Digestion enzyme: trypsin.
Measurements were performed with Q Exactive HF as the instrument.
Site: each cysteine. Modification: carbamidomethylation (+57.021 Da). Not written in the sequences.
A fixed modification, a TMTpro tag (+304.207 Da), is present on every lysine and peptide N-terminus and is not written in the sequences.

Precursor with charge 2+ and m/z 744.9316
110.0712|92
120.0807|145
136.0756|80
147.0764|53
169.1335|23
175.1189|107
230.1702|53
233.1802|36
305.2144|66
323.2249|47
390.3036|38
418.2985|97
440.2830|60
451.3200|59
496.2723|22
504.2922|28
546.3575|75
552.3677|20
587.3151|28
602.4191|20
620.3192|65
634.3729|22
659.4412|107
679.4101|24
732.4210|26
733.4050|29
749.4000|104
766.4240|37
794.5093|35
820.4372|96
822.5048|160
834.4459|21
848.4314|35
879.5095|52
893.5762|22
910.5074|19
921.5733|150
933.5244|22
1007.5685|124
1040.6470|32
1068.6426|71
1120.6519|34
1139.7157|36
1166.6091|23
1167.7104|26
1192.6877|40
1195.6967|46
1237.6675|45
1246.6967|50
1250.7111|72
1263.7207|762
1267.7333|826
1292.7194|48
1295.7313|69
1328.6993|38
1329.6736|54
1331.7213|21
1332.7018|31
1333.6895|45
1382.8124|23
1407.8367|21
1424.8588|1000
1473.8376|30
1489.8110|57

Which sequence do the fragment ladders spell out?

Precursor m/z = 744.9316, charge = 2+, neutral mass = 1487.849 Da.

b series from the N-terminal end, starting value H+ (1.007):
b1 418.2985: +417.2912 = L/I with the terminal +304.21
b2 546.3575: +128.0590 = Q
b3 659.4412: +113.0837 = L/I
b4 822.5048: +163.0636 = Y
b5 921.5733: +99.0685 = V
b6 1068.6426: +147.0693 = F
b7 1167.7104: +99.0678 = V
Step from the last b ion to MH+ less water: 303.13 = a gap, perhaps M(+15.99) + R

That gives LQLYVFV(303.13 Da); these steps do not settle the rest. Any L could be I.

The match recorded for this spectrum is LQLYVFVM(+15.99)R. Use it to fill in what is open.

- M(+15.99)R: calculated 303.137, observed 303.13
Whole peptide: calculated 1487.849 Da, measured 1487.849.

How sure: 99%
Marked peaks: b4 = 822.5048; b5 = 921.5733; F immonium = 120.0807; y8-64 = 1007.5685; b3 = 659.4412; y1 = 175.1189; b1 = 418.2985; Y immonium = 136.0756; b2 = 546.3575; b6 = 1068.6426; cleaved tag = 305.2144; y7-64 = 879.5095; a1 = 390.3036; y6-64 = 766.4240; a7 = 1139.7157; a4 = 794.5093; a6 = 1040.6470; y4-64 = 504.2922; b7 = 1167.7104; a5 = 893.5762